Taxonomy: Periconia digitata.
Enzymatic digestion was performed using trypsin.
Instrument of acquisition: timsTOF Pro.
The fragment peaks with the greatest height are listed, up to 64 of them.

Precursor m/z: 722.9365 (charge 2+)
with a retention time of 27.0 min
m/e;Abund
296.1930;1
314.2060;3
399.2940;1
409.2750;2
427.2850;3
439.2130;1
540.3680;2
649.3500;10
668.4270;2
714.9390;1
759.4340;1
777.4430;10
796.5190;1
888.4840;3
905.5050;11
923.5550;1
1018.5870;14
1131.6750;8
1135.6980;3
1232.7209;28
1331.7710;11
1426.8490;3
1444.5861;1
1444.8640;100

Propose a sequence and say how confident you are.
IVTILQKPLEYK
Posterior probability: 0.99

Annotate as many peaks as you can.
296.1930 b3-H2O | 314.2060 b3 | 399.2940 a4 | 409.2750 b4-H2O | 427.2850 b4 | 439.2130 y3 | 540.3680 b5 | 649.3500 y5 | 668.4270 b6 | 759.4340 y6-H2O | 777.4430 y6 | 796.5190 b7 | 888.4840 y7-NH3 | 905.5050 y7 | 1018.5870 y8 | 1131.6750 y9 | 1135.6980 b10 | 1232.7209 y10 | 1331.7710 y11 | 1444.8640 precursor